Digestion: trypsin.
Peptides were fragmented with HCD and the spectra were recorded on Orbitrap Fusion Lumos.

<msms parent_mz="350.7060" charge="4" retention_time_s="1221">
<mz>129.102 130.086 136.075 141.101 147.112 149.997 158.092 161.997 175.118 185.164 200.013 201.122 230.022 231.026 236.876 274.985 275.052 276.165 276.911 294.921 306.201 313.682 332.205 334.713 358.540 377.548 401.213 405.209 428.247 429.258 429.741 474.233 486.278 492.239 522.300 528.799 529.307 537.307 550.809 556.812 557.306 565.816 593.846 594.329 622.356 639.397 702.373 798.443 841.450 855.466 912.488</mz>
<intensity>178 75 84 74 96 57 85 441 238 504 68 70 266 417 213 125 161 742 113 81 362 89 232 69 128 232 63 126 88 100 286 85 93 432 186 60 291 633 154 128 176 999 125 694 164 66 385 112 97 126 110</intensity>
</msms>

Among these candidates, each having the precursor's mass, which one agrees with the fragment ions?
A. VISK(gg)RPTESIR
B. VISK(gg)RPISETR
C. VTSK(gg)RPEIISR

Best fit: B

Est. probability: 0.99
Fragment ions:
175.118  y1 +R
276.165  y2 +T
405.209  y3 +E
492.239  y4 +S
702.373  y6 +PI
429.741  y7++ +R
550.809  y8++ +K(gg)
594.329  y9++ +S
158.092  y1-NH3
474.233  y4-H2O
841.450  y7-NH3
185.164  a2
486.278  internal SK(gg)R